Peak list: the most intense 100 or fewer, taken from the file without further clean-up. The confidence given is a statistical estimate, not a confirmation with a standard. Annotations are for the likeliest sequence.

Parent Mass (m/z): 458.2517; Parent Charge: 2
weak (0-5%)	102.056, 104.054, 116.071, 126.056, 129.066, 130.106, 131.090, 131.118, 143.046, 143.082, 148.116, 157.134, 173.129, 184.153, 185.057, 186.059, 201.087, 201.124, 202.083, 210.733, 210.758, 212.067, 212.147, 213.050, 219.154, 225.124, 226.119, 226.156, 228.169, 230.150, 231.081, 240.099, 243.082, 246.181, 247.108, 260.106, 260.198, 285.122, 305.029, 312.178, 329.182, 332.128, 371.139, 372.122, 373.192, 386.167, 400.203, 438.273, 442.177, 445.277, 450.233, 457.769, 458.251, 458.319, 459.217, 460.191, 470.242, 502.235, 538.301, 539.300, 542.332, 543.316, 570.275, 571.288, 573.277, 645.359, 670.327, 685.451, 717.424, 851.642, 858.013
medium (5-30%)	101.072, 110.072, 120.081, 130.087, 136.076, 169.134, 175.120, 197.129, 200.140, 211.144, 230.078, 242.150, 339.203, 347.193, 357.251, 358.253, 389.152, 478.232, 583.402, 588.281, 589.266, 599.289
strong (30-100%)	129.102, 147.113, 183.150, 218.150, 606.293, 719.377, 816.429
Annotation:
147.113	y(1) +K
218.150	y(2) +A
347.193	y(3) +E
478.232	y(4) +M
606.293	y(5) +Q
719.377	y(6) +L
816.429	y(7) +P
197.129	b(2) +VP
438.273	b(4) +LQ
129.102	y(1)-H2O
130.087	y(1)-NH3
200.140	y(2)-H2O
201.124	y(2)-NH3
329.182	y(3)-H2O
588.281	y(5)-H2O
589.266	y(5)-NH3
400.203	y(7)-NH3++
169.134	a(2)
458.251	prec++
183.150	internal-PL-CO
201.087	internal-EA
211.144	internal-PL
242.150	internal-LQ
260.106	internal-QM
332.128	internal-MEA
339.203	internal-PLQ
371.139	internal-QME-H2O
373.192	internal-LQM
389.152	internal-QME
460.191	internal-QMEA
470.242	internal-PLQM
502.235	internal-LQME
599.289	internal-PLQME
670.327	internal-PLQMEA
101.072	imm Q
102.056	imm E
104.054	imm M
130.106	y(1)-H2O M+1
131.090	y(1)-NH3 M+1
148.116	y(1) M+1
184.153	internal-PL-CO M+1
212.147	internal-PL M+1
219.154	y(2) M+1
Ranked matches:
* VPLQMEAK: favoured
* VPIQMEAK: outside chance
The I/L forms fit the peaks equally well.

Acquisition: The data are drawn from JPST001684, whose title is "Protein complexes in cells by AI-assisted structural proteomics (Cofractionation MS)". Origin (species): Bacillus subtilis subsp. subtilis str. 168. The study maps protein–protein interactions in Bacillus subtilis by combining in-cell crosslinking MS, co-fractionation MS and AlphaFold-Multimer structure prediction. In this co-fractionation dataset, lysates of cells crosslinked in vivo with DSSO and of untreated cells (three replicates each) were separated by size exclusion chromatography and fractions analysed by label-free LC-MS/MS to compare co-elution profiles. The protease used was trypsin. Recorded on Q Exactive.